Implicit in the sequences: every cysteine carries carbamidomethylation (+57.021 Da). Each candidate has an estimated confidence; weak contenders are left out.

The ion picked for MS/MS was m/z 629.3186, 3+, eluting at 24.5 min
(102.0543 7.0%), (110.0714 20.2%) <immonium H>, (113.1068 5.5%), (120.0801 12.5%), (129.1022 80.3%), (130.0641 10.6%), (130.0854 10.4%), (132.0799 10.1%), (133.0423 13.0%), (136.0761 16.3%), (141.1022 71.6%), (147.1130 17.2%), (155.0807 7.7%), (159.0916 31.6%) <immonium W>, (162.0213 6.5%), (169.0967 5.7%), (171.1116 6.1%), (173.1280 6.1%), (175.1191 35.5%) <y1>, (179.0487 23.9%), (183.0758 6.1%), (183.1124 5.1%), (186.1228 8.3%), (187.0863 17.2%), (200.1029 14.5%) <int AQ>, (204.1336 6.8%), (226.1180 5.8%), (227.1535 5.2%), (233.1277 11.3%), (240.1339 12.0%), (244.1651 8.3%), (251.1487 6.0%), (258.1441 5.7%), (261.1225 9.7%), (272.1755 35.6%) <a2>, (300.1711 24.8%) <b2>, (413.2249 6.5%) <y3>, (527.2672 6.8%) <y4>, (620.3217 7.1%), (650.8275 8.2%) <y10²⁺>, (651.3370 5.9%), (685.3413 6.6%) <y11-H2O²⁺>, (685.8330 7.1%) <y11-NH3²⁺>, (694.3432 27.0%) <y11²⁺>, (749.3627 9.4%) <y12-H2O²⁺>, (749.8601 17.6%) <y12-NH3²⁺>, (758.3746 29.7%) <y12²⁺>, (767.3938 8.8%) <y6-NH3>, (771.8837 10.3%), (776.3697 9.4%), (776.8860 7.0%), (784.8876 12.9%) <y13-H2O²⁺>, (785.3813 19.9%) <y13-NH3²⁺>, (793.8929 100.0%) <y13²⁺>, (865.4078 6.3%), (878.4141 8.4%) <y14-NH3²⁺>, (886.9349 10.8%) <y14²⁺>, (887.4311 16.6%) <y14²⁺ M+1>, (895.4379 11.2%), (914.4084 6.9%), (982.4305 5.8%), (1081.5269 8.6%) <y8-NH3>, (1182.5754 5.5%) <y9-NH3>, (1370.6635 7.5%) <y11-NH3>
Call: LWAQSTTWQTRNHTR - confident
Modifications: none
Elemental formula: C82H124N28O24
Calculated monoisotopic mass: 1884.9343 Da
Matched intensity: 50%
Residues whose order the peaks leave open: T6-R11, H13-T14

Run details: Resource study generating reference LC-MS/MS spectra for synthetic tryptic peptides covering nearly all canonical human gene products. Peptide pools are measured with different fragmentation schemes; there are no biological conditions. Recorded for this sample: run type: standard. Ion dissociation was performed by HCD. Material: synthetic peptides.